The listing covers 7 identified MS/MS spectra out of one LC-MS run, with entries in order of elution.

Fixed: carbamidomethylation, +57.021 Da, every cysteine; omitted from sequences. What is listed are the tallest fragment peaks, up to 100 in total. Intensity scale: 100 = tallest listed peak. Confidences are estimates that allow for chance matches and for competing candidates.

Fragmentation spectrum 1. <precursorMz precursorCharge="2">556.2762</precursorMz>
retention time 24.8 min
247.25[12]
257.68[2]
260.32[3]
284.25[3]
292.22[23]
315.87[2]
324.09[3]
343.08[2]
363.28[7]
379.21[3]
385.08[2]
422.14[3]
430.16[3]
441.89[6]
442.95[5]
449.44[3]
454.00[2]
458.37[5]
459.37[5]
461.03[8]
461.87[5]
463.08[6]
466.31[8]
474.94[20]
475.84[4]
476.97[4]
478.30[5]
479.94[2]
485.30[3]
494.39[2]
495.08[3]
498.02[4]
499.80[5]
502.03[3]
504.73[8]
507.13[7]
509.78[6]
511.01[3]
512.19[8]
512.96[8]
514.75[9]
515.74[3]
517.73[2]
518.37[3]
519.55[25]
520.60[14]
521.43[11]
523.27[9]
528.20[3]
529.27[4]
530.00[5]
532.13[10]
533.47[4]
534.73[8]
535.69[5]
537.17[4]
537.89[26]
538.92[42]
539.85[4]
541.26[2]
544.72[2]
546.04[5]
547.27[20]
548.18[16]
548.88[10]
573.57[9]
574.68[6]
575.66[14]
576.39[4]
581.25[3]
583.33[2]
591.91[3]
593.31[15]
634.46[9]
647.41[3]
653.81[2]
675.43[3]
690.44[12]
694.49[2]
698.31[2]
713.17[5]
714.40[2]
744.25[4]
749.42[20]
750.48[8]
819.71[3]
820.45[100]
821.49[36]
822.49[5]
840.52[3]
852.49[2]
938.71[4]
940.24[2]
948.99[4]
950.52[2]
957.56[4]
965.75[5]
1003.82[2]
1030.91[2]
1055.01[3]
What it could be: {"YKADDVCLK": "99%"}
Molecular formula: C48H78N12O16S
Calculated mass: 1110.5379 Da
Protein's organism: Acanthamoeba castellanii
Precursor neutral mass: 1110.538 Da
Interpreted peaks: 634.46 y5, 749.42 y6, 820.45 y7, 474.94 y8^2, 292.22 b2, 363.28 b3, 478.30 b4, 593.31 b5, 852.49 b7, 675.43 b6-NH3, 547.27 parent-H2O^2, 750.48 y6 iso1, 821.49 y7 iso1

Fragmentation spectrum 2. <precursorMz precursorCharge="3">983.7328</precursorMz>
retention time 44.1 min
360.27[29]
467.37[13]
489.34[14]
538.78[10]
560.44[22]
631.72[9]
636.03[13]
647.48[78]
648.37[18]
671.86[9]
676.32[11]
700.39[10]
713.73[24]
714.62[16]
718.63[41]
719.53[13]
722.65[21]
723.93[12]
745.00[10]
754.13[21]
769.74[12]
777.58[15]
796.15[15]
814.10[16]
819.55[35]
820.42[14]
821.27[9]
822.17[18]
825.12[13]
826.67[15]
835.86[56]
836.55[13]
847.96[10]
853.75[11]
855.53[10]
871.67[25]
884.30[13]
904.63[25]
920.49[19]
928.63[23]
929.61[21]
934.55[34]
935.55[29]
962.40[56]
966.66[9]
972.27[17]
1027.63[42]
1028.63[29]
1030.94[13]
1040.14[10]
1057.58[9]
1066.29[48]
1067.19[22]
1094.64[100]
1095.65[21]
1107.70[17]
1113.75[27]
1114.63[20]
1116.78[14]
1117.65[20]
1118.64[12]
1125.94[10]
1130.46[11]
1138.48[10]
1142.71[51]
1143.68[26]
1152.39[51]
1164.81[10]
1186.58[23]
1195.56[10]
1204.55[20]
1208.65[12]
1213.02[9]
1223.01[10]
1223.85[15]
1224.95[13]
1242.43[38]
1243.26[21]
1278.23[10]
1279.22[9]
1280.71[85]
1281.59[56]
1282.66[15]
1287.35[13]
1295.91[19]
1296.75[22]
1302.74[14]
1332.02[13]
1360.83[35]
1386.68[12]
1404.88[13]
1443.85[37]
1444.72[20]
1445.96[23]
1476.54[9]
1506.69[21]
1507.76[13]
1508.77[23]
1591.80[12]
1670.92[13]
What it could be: {"LDHTPCFGVDCGFYGECDTASAEAGGR": "99%"}
Molecular formula: C122H177N35O45S3
Calculated mass: 2948.1800 Da
Protein's organism: Acanthamoeba castellanii
Precursor neutral mass: 2948.177 Da
Interpreted peaks: 489.34 y5, 560.44 y6, 647.48 y7, 718.63 y8, 819.55 y9, 934.55 y10, 1094.64 y11, 1280.71 y13, 1443.85 y14, 722.65 y14^2, 796.15 y15^2, 904.63 y17^2, 1040.14 y20^2, 1113.75 y21^2, 1242.43 y23^2, 467.37 b4, 1027.63 b9, 1142.71 b10, 1302.74 b11, 1506.69 b13, 754.13 b13^2, 1066.29 b18^2, 1116.78 b19^2, 1152.39 b20^2, 1195.56 b21^2, 1295.91 b23^2, 826.67 b14-H2O^2, 1107.70 b19-H2O^2, 928.63 b8 or b16^2, 648.37 y7 iso1, 719.53 y8 iso1, 820.42 y9 iso1, 1028.63 b9 iso1, 1095.65 y11 iso1, 1143.68 b10 iso1, 1281.59 y13 iso1, 1444.72 y14 iso1, 1507.76 b13 iso1

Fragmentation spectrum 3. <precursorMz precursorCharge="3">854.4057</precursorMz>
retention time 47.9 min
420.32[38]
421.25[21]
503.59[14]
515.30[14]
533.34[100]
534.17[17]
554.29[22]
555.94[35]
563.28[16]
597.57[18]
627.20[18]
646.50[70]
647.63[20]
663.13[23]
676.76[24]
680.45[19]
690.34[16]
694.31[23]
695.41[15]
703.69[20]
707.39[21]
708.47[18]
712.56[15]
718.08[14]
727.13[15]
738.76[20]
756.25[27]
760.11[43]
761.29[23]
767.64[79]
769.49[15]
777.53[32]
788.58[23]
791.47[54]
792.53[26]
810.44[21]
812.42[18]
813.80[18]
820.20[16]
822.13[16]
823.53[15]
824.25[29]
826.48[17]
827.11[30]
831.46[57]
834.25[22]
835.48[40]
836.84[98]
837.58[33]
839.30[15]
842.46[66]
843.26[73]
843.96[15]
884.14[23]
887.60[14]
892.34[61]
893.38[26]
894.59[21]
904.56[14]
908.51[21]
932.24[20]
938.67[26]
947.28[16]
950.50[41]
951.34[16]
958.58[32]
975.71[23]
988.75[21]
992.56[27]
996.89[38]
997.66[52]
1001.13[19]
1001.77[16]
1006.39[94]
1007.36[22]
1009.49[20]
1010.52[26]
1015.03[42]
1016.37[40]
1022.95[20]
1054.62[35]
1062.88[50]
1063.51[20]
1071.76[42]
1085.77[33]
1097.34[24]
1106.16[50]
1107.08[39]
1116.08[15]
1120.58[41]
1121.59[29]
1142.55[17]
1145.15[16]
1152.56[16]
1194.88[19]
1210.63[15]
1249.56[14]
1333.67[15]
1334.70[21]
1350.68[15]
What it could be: {"GHSGWVNSIATTTENNDMILSASR": "99%"}
Molecular formula: C106H169N33O39S
Calculated mass: 2560.1976 Da
Protein's organism: Acanthamoeba castellanii
Precursor neutral mass: 2560.195 Da
Interpreted peaks: 420.32 y4, 533.34 y5, 646.50 y6, 777.53 y7, 892.34 y8, 1006.39 y9, 1120.58 y10, 1249.56 y11, 1350.68 y12, 812.42 y15^2, 1009.49 b10, 555.94 b11^2, 835.48 b16^2, 958.58 b18^2, 1015.03 b19^2, 1071.76 b20^2, 515.30 y5-H2O, 534.17 y5 iso1, 647.63 y6 iso1, 893.38 y8 iso1, 1007.36 y9 iso1, 1121.59 y10 iso1

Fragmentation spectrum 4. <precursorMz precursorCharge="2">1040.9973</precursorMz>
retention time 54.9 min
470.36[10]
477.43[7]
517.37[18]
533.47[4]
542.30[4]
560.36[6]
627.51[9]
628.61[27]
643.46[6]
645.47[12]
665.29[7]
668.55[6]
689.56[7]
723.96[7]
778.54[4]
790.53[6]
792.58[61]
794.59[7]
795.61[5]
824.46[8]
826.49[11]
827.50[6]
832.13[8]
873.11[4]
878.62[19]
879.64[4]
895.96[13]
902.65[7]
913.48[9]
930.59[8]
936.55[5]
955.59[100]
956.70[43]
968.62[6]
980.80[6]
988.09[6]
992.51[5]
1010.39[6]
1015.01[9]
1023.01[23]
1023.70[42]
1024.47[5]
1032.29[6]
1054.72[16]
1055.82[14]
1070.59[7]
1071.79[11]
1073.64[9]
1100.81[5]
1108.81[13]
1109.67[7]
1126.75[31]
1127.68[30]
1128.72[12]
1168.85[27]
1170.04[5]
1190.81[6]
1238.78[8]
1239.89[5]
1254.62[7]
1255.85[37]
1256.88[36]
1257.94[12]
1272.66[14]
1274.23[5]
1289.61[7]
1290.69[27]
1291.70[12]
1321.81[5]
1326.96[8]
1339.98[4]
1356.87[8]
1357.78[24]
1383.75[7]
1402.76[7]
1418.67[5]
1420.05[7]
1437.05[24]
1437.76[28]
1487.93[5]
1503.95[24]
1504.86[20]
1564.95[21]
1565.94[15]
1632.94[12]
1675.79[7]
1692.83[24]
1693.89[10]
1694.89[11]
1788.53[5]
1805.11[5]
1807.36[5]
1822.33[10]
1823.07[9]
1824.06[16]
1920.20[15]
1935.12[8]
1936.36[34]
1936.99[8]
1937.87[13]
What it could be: {"ATFEEFTSNVYFQQELK": "99%"}
Molecular formula: C96H137N21O31
Calculated mass: 2079.9789 Da
Protein's organism: Acanthamoeba castellanii
Precursor neutral mass: 2079.980 Da
Interpreted peaks: 517.37 y4, 645.47 y5, 792.58 y6, 955.59 y7, 1054.72 y8, 1168.85 y9, 1255.85 y10, 1356.87 y11, 1503.95 y12, 1632.94 y13, 826.49 b7, 913.48 b8, 1126.75 b10, 1289.61 b11, 1437.05 b12, 1564.95 b13, 1692.83 b14, 1935.12 b16, 627.51 y5-H2O, 1238.78 y10-NH3, 1339.98 y11-NH3, 560.36 b5-H2O, 1108.81 b10-H2O, 1272.66 b11-NH3, 1418.67 b12-H2O, 1675.79 b14-NH3, 628.61 y10^2 or y5-NH3, 1032.29 parent-H2O^2, 827.50 b7 iso1, 956.70 y7 iso1, 1170.04 y9 iso1, 1239.89 y10-NH3 iso1, 1256.88 y10 iso1, 1504.86 y12 iso1, 1565.94 b13 iso1, 1693.89 b14 iso1

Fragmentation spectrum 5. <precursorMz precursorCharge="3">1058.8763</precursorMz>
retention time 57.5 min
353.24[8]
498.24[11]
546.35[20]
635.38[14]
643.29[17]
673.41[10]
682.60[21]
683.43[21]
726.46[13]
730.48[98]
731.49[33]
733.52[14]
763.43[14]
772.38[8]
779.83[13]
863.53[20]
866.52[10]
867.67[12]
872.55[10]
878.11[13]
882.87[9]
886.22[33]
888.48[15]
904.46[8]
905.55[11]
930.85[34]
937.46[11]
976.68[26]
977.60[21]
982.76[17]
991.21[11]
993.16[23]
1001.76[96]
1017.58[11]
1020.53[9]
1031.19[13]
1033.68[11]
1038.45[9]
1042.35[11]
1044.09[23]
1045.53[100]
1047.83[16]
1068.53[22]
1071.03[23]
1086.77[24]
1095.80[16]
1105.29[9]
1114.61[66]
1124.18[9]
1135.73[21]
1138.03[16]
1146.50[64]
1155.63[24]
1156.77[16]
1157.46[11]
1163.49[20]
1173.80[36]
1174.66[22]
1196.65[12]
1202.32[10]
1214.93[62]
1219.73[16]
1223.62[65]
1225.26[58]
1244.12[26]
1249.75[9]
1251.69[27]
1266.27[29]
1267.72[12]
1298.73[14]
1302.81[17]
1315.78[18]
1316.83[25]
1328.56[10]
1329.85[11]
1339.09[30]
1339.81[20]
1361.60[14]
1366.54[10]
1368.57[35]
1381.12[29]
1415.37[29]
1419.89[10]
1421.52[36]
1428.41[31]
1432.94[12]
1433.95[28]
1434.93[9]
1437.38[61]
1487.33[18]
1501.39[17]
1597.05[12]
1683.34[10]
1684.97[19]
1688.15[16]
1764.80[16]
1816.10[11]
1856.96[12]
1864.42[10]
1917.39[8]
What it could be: {"SLNNALLSATTSPDDQILTTTSTVGQELQR": "90%"}
Molecular formula: C132H224N38O52
Calculated mass: 3173.6052 Da
Protein's organism: Acanthamoeba castellanii
Precursor neutral mass: 3173.607 Da
Interpreted peaks: 673.41 y5, 730.48 y6, 930.85 y8, 1017.58 y9, 1219.73 y11, 1433.95 y13, 1001.76 y18^2, 1095.80 y20^2, 1146.50 y21^2, 1225.26 y23^2, 726.46 b7, 1086.77 b11, 1223.62 b24^2, 1251.69 b25^2, 1315.78 b26^2, 1302.81 y12-H2O, 867.67 b9-NH3, 1173.80 b12 or b23^2, 731.49 y6 iso1, 1434.93 y13 iso1

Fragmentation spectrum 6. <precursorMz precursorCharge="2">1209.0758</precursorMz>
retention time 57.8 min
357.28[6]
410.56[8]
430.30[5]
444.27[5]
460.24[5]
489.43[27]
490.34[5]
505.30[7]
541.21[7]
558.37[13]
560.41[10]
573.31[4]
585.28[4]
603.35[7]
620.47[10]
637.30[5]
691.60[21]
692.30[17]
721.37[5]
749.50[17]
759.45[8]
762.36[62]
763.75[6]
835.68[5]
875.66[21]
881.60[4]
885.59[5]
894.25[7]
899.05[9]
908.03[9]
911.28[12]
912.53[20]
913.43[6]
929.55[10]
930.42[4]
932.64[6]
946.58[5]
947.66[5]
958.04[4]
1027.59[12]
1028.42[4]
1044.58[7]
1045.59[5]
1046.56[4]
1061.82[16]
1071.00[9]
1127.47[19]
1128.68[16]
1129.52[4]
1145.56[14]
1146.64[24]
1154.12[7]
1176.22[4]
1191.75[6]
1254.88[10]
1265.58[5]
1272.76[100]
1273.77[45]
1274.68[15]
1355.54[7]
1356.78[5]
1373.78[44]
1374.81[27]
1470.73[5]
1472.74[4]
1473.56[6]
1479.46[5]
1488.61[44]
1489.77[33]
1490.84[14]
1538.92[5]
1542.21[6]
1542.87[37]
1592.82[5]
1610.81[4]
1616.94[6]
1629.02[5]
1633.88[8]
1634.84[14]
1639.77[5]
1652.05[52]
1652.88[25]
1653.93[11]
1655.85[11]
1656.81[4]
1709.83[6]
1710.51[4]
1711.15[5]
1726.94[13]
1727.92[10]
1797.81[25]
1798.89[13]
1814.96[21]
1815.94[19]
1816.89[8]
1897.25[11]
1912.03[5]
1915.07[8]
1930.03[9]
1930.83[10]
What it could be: {"IFNEVYYDTPDNAIAAMGGSLR": "99%"}
Molecular formula: C107H161N27O35S
Calculated mass: 2416.1369 Da
Protein's organism: Acanthamoeba castellanii
Precursor neutral mass: 2416.137 Da
Interpreted peaks: 489.43 y5, 620.47 y6, 691.60 y7, 762.36 y8, 875.66 y9, 946.58 y10, 1272.76 y13, 1373.78 y14, 1488.61 y15, 1652.05 y16, 1814.96 y17, 908.03 y17^2, 929.55 b7, 1044.58 b8, 1145.56 b9, 1542.87 b13, 1655.85 b14, 1726.94 b15, 1797.81 b16, 1254.88 y13-H2O, 1470.73 y15-H2O, 1633.88 y16-H2O, 1634.84 y16-NH3, 899.05 y17-H2O^2, 585.28 b5-H2O, 749.50 b6-NH3, 912.53 b7-NH3, 1027.59 b8-NH3, 1127.47 b9-H2O, 1709.83 b15-NH3, 1912.03 b17-NH3, 490.34 y5 iso1, 913.43 b7-NH3 iso1, 930.42 b7 iso1, 1028.42 b8-NH3 iso1, 1045.59 b8 iso1, 1273.77 y13 iso1, 1374.81 y14 iso1, 1489.77 y15 iso1, 1652.88 y16 iso1, 1656.81 b14 iso1, 1727.92 b15 iso1, 1798.89 b16 iso1, 1815.94 y17 iso1

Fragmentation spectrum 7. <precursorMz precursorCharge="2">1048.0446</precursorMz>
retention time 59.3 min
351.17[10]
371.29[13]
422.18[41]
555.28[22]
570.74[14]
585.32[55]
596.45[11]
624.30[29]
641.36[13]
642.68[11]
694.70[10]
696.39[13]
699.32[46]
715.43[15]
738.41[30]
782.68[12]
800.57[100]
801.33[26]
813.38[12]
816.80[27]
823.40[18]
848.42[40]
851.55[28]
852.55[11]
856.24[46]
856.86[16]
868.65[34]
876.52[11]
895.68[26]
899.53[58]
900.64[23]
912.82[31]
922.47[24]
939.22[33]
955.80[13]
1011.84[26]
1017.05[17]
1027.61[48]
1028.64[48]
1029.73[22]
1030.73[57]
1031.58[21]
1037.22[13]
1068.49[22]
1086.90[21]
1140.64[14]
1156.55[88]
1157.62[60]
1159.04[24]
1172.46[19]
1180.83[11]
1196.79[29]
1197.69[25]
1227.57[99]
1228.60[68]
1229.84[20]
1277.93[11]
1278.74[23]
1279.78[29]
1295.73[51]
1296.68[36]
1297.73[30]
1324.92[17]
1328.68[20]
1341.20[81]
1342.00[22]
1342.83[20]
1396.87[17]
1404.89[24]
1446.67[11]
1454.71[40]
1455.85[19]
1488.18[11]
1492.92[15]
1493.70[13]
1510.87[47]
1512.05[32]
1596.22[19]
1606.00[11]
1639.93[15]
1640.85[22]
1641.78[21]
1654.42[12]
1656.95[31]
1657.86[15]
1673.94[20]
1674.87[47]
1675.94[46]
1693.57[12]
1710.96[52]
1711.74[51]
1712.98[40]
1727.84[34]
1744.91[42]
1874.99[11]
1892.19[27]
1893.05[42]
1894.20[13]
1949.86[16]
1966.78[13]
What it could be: {"SALIAGQNLAEQVTNYAFGK": "99%"}
Molecular formula: C93H147N25O30
Calculated mass: 2094.0746 Da
Protein's organism: Acanthamoeba castellanii
Precursor neutral mass: 2094.075 Da
Interpreted peaks: 351.17 y3, 422.18 y4, 585.32 y5, 699.32 y6, 800.57 y7, 899.53 y8, 1027.61 y9, 1156.55 y10, 1227.57 y11, 1454.71 y13, 1639.93 y15, 1710.96 y16, 856.24 y16^2, 912.82 y17^2, 641.36 b7, 868.65 b9, 1068.49 b11, 1196.79 b12, 1295.73 b13, 1396.87 b14, 1510.87 b15, 1673.94 b16, 1744.91 b17, 624.30 b7-NH3, 738.41 b8-NH3, 851.55 b9-NH3, 922.47 b10-NH3, 1278.74 b13-NH3, 1727.84 b17-NH3, 1874.99 b18-NH3, 852.55 b9-NH3 iso1, 900.64 y8 iso1, 1157.62 y10 iso1, 1197.69 b12 iso1, 1228.60 y11 iso1, 1296.68 b13 iso1, 1455.85 y13 iso1, 1512.05 b15 iso1

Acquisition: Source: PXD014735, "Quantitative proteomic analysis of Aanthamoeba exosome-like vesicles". The sample material stems from Acanthamoeba castellanii. The study characterises extracellular vesicles released by the free-living amoeba Acanthamoeba castellanii and tests their effects on host cells. Vesicles purified from culture supernatant were profiled by label-free LC-MS/MS proteomics in a single run. Enzyme used for proteolysis: trypsin. MS instrument: LTQ Orbitrap | fragmentation: CID. Expect fragment mass errors of up to 0.5 m/z.